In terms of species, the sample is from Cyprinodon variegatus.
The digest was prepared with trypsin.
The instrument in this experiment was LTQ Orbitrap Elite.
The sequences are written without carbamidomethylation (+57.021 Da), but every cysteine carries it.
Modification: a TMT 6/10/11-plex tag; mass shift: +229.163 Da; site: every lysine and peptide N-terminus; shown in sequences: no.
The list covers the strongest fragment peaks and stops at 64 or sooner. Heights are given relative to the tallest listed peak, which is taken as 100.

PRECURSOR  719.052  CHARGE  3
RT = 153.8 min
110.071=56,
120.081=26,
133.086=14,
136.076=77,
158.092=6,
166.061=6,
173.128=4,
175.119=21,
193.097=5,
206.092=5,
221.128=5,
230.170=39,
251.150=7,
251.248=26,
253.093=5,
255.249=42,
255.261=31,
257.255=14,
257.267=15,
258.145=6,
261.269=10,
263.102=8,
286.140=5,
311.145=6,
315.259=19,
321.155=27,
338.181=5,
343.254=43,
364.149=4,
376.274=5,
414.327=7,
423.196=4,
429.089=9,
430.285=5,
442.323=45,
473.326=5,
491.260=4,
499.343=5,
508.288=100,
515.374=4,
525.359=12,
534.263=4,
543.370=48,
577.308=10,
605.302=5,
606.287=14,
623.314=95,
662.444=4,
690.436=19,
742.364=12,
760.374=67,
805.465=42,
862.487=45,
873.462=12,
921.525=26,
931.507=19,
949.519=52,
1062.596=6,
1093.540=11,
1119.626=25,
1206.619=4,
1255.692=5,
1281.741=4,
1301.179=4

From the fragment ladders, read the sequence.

For precursor m/z 719.052 and charge 3+: neutral mass 2154.134 Da.

Series: y; read from: C-terminus; start: water plus a proton (19.018):
y1 175.119: +156.101 = R
y2 338.181: +163.062 = Y
y4 508.288: +170.107 = tentatively A + V, or G + L/I, order unknown
y5 623.314: +115.026 = perhaps D
y6 760.374: +137.060 = H
y7 873.462: +113.088 = L/I
y9 1093.540: +220.078 = tentatively G + Y, order unknown
y10 1206.619: +113.079 = L/I
Delta (MH+ - last y): 948.52 = residues not identified by this step

Reading from the N-terminal end, the b series starts at a proton (1.007):
b1 343.254: +342.247 = L/I with the terminal +229.16
b2 442.323: +99.069 = V
b3 543.370: +101.047 = T
b4 690.436: +147.066 = F
b5 805.465: +115.029 = D
b6 862.487: +57.022 = G
b7 949.519: +87.032 = S
b8 1062.596: +113.077 = L/I
b9 1119.626: +57.030 = G

The complement of y 873.462 lies 163.06 from b 1119.626: Y

From these steps alone: LVTFDGSLGYLH[115.026 Da][170.107 Da]YR. Read L as L or I.

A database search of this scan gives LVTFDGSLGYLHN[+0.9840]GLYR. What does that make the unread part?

Gap 115.026 -> N[+0.9840] (115.027)
Gap 170.107 -> GL (170.106)
Peptide mass: 2154.131 Da (calculated).

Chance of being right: 99%
Fragment assignments:
m/z 110.071: imm(H)
m/z 120.081: imm(F)
m/z 136.076: imm(Y)
m/z 158.092: y1-NH3
m/z 175.119: y1
m/z 230.170: whole tag
m/z 251.150: LH internal
m/z 253.093: HN[+0.9840] internal
m/z 258.145: GSL internal
m/z 263.102: FD internal
m/z 286.140: N[+0.9840]GL internal
m/z 315.259: a1
m/z 321.155: y2-NH3
m/z 338.181: y2
m/z 343.254: b1
m/z 364.149: TFD internal
m/z 414.327: a2
m/z 423.196: LHN[+0.9840]G internal
m/z 442.323: b2
m/z 491.260: y4-NH3
m/z 508.288: y4
m/z 515.374: a3
m/z 525.359: b3-H2O
m/z 543.370: b3
m/z 606.287: y5-NH3
m/z 623.314: y5
m/z 662.444: a4
m/z 690.436: b4
m/z 760.374: y6
m/z 805.465: b5
m/z 862.487: b6
m/z 873.462: y7
m/z 921.525: a7
m/z 931.507: b7-H2O
m/z 949.519: b7
m/z 1062.596: b8
m/z 1093.540: y9
m/z 1119.626: b9
m/z 1206.619: y10